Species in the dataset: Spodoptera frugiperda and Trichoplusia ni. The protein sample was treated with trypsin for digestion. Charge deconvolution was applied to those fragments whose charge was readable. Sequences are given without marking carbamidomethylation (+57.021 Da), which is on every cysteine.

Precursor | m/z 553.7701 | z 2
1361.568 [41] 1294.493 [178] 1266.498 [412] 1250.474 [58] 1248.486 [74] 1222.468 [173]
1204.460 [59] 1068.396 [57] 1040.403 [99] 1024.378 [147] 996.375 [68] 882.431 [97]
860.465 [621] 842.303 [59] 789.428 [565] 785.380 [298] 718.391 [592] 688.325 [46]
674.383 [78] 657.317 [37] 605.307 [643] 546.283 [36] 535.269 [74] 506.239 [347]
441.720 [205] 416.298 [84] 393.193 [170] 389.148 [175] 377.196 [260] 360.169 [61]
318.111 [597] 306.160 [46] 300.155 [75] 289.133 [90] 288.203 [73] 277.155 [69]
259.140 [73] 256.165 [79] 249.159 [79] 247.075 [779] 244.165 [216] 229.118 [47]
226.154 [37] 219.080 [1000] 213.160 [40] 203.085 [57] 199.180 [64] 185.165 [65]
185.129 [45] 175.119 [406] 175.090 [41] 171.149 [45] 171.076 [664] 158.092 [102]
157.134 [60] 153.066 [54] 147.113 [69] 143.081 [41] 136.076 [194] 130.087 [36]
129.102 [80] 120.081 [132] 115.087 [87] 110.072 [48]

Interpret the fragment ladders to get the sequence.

Given a precursor m/z of 553.7701 and a charge of 2+, the neutral mass equals 1105.526 Da.

For the y series, read from the C-terminus and start from water plus a proton (19.018):
y1 175.119: +156.101 = R
y2 306.160: +131.041 = M
y3 377.196: +71.036 = A
y4 506.239: +129.043 = E
y5 605.307: +99.068 = V
y6 718.391: +113.084 = L/I
y7 789.428: +71.037 = A
y8 860.465: +71.037 = A
Remainder from the last y ion to MH+: 246.07 = a gap, perhaps D + M

b ladder as read from the N-terminus, with a proton (1.007) as the base:
b2 247.075: +246.068 = a gap, perhaps D + M
b3 318.111: +71.036 = A
b4 389.148: +71.037 = A

Together the steps give [gap 246.068]AALVEAMR, with each open stretch written as its mass. Read L as L or I.

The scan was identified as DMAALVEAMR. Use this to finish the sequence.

Gap 246.068 -> DM (246.067)
Whole peptide: calculated 1105.526 Da, measured 1105.526.

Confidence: high
Fragment matches: 115.087 is int AA-28 | 143.081 is int AA | 157.134 is int AL-28 | 158.092 is y1-17 | 175.090 is int MA-28 | 175.119 is y1 | 185.129 is int AL | 185.165 is int LV-28 | 203.085 is int MA | 213.160 is int LV | 219.080 is a2 | 229.118 is int VE | 247.075 is b2 | 256.165 is int AAL | 289.133 is y2-17 | 300.155 is int VEA | 306.160 is y2 | 318.111 is b3 | 360.169 is y3-17 | 377.196 is y3 | 389.148 is b4 | 506.239 is y4 | 605.307 is y5 | 718.391 is y6 | 789.428 is y7 | 860.465 is y8